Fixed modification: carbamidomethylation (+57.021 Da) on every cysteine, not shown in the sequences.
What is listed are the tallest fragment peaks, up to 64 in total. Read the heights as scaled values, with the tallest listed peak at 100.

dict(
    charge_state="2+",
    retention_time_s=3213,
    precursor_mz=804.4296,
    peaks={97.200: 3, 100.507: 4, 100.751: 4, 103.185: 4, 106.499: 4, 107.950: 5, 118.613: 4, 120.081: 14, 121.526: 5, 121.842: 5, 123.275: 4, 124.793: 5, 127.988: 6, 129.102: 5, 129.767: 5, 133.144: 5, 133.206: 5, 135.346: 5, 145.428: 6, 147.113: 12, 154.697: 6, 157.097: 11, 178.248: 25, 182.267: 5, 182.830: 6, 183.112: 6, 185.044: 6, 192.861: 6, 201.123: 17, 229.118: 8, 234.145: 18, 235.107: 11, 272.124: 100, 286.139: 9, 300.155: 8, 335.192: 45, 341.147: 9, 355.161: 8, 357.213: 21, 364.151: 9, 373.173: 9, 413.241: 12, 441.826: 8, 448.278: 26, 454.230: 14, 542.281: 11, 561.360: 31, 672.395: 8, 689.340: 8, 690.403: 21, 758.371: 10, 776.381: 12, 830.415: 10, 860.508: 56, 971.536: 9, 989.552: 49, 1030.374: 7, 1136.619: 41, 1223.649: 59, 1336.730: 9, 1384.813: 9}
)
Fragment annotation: {"y1": 147.11, "y2": 234.15, "y3": 335.19, "y4": 448.28, "y5": 561.36, "y6": 690.40, "y8": 860.51, "y9": 989.55, "y10": 1136.62, "y11": 1223.65, "y12": 1336.73, "b2": 157.10, "b3": 272.12, "y6-H2O": 672.40, "y9-H2O": 971.54, "b5-H2O": 454.23, "a2": 129.10, "LS-H2O internal": 183.11, "LS internal": 201.12, "DL internal": 229.12, "SF internal": 235.11, "GDL internal": 286.14, "EGL internal": 300.16, "SFE internal": 364.15, "GDLS internal": 373.17, "GLEL internal": 413.24, "imm. F": 120.08}
Ranking:
- VGDLSFEGLELITSK | 99%
Modifications: none
Elemental formula: C72H118N16O25
Calculated mass: 1606.8454 Da
Precursor error: -0.5 ppm
Share of listed intensity explained: 71%
Backbone bonds with an ion: 12 of 14
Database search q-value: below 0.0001
Taxon: Prevotella intermedia

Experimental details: The material is from Prevotella intermedia ATCC 25611 = DSM 20706. Sample conditions: strain: ATCC 25611. Protease used: trypsin. Data acquired on Orbitrap Fusion Lumos.